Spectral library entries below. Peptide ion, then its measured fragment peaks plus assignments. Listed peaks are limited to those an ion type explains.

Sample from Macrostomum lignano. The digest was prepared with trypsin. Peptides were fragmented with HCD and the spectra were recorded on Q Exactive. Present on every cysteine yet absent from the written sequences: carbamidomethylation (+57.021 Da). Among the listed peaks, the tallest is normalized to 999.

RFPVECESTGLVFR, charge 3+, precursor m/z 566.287
[102.0553,899] immonium E
[112.0872,62] immonium R-NH3
[120.0809,182] immonium F
[133.0430,704] immonium C(cam)
[143.1178,94] internal-GL-CO
[157.1082,82] y1-H2O+
[158.0923,91] y1-NH3+
[159.0762,42] internal-TG
[161.0919,55] internal-ST-CO
[169.1334,107] internal-PV-CO
[171.0763,150] internal-ST-H2O
[171.1128,54] internal-GL
[175.1189,501] y1+
[189.0868,57] internal-ST
[197.1282,54] internal-PV
[201.1179,250] b3++
[219.1489,46] internal-VF-CO
[247.1442,47] internal-VF
[262.0852,108] internal-EC-CO
[270.1811,50] internal-GLV
[272.0695,154] internal-EC-H2O
[272.1601,63] internal-TGL
[276.1816,104] a2+
[287.1498,69] b2-NH3+
[290.0801,250] internal-EC
[304.1764,440] b2+
[305.1604,200] y2-NH3+
[315.1736,81] b5++
[322.1870,302] y2+
[326.1704,38] internal-PVE
[395.1892,45] b6++
[401.2287,44] b3+
[404.2285,65] y3-NH3+
[421.2553,417] y3+
[472.3027,329] a4+
[500.2974,774] b4+
[534.3394,217] y4+
[591.3608,861] y5+
[601.3452,223] a5+
[629.3399,999] b5+
[692.4080,470] y6+
[761.3745,83] a6+
[779.4400,659] y7+
[789.3699,261] b6+
[908.4827,203] y8+
[918.4122,190] b7+
[977.4489,43] a8+
[987.4332,81] b8-H2O+
[1005.4437,46] b8+
[1068.5138,77] y9+
[1163.5165,51] b10+
Chance of being right: 0.99